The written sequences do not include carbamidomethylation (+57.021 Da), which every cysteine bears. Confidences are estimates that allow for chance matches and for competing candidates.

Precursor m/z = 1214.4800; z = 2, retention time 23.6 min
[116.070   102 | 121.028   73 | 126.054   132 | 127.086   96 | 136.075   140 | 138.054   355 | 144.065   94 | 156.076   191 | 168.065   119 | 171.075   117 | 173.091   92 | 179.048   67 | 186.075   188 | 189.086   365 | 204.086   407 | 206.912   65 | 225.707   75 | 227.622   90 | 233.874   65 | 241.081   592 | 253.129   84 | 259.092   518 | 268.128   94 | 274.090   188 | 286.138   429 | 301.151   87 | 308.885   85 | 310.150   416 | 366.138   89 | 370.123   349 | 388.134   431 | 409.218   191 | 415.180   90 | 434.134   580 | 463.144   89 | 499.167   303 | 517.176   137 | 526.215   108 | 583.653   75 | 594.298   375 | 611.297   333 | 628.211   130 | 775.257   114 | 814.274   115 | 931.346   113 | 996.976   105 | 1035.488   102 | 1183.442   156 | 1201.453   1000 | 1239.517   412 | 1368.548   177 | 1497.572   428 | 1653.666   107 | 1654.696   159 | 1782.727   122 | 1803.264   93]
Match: EEEEEEGVEEEEEEEGGAVGPH
Estimated probability: 99%
Modified residues: none | Formula: C97H142N24O49 | Calculated monoisotopic mass: 2426.9357 Da | Share of listed intensity explained: 50% | Protein match: Pro-thyrotropin-releasing hormone (TRH, P20396) | Residues: 90-111 | Measured neutral mass: 2426.945 Da
Interpreted peaks: 156.076 -> y1 | 241.081 -> b2-H2O | 253.129 -> y2 | 259.092 -> b2 | 268.128 -> EGV-H2O internal | 286.138 -> EGV internal | 310.150 -> y3 | 370.123 -> b3-H2O | 388.134 -> b3 | 409.218 -> y4 | 415.180 -> EEGV internal | 499.167 -> b4-H2O | 517.176 -> b4 | 594.298 -> y7 | 628.211 -> b5-H2O | 775.257 -> b6 | 814.274 -> b7-H2O | 931.346 -> b8 | 1239.517 -> y12 | 1368.548 -> y13 | 1497.572 -> y14 | 1653.666 -> y16 | 1782.727 -> y17

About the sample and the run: The sample analysed here came from Homo sapiens. Sample details: material: urine; clinical group: healthy; extract: endogenous peptide fraction (ultrafiltrate); fraction: fraction 6; method: LC-MS/MS, Q Exactive. Fragmentation type: HCD.